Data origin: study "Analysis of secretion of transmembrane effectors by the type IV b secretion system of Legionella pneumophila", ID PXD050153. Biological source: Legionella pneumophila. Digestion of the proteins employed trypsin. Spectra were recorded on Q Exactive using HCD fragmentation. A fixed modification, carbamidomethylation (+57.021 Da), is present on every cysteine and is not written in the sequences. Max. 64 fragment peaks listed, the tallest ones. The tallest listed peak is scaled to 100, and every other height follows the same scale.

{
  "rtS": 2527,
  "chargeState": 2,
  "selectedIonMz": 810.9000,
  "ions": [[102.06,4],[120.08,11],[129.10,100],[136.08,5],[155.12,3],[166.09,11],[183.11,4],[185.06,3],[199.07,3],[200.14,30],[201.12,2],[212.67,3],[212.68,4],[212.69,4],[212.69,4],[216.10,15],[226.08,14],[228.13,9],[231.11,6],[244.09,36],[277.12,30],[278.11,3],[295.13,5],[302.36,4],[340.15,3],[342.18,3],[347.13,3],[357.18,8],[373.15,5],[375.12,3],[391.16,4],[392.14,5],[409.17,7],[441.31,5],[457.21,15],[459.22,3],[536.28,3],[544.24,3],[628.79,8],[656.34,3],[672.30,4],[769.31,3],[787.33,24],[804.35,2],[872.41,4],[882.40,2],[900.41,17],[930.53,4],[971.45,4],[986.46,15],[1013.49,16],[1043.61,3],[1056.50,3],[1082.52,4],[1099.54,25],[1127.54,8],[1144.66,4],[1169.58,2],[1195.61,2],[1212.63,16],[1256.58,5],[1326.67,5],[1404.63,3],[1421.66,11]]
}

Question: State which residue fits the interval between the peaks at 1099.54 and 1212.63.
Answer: Taking the difference yields 113.09, in agreement with leucine or isoleucine (L/I), residue mass 113.08.

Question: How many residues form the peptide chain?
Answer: 14 residues.

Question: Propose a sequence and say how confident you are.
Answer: AKPPFDSQDIINEF
Certainty: confident, 98%

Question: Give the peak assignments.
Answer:
  277.12 y2-H2O
  200.14 b2
  1099.54 b10
  1212.63 b11
  986.46 b9
  457.21 int(PPFD)
  1421.66 y12
  120.08 immonium F
  166.09 y1
  357.18 int(QDI)
  409.17 y3
  1326.67 b12
  295.13 y2
  392.14 y3-NH3
  672.30 int(PPFDSQ)
  1082.52 b10-NH3
  391.16 y3-H2O
  102.06 immonium E
  183.11 b2-NH3
  544.24 int(PPFDS)
  342.18 int(PPF)
  1404.63 y12-NH3
  656.34 b6
  1195.61 b11-NH3